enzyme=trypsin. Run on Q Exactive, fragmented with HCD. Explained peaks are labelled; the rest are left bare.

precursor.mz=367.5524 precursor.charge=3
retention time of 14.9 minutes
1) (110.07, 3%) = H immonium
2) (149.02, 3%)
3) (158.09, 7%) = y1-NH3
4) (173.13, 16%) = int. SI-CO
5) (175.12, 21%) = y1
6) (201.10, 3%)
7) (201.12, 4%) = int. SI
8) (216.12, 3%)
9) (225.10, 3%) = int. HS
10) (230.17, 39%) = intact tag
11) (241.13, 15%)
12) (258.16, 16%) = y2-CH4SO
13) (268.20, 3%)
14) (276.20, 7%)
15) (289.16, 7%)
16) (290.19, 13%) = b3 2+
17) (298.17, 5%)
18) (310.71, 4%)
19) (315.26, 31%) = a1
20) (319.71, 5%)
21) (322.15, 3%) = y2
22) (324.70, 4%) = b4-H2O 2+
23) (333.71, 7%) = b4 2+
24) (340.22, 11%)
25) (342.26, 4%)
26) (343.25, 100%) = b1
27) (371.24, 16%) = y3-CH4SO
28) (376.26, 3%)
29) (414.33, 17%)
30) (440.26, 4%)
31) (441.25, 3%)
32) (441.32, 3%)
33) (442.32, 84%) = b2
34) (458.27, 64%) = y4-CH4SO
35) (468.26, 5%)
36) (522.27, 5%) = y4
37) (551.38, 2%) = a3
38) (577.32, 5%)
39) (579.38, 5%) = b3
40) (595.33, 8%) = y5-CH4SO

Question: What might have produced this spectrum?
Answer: (+229.16)-LVHSIM(+15.99)R
Probability correct: 0.99

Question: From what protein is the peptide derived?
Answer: Eukaryotic translation initiation factor 2 subunit alpha homolog (At2g40290, Q9SIZ2), residues 111 to 117; number of other genes with the same peptide: 3.